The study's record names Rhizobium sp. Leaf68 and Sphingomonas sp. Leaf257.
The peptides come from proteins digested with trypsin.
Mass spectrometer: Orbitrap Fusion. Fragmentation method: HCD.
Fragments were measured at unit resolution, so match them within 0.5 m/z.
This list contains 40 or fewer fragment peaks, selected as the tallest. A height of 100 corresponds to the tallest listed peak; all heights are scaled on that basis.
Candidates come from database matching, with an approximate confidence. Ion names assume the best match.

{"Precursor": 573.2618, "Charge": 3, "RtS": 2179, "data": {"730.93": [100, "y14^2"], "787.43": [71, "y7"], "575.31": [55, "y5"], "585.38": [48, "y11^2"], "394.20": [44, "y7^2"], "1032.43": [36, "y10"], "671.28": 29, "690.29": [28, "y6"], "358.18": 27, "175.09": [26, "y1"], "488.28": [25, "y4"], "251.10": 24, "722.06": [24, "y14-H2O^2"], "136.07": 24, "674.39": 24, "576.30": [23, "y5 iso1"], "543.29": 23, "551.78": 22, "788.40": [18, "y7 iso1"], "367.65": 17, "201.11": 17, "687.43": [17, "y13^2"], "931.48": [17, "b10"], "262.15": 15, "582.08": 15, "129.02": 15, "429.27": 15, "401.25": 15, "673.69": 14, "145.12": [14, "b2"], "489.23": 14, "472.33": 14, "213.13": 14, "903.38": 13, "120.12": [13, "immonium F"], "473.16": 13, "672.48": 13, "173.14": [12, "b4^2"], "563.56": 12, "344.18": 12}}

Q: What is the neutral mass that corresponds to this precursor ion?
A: Neutral mass = 3 × (m/z − 1.00728) = 1716.764 Da.

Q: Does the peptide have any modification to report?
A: Negative.

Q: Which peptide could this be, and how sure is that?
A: SGISGFHGGMPDSGQQR
Confidence: confident

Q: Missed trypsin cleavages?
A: No site was missed.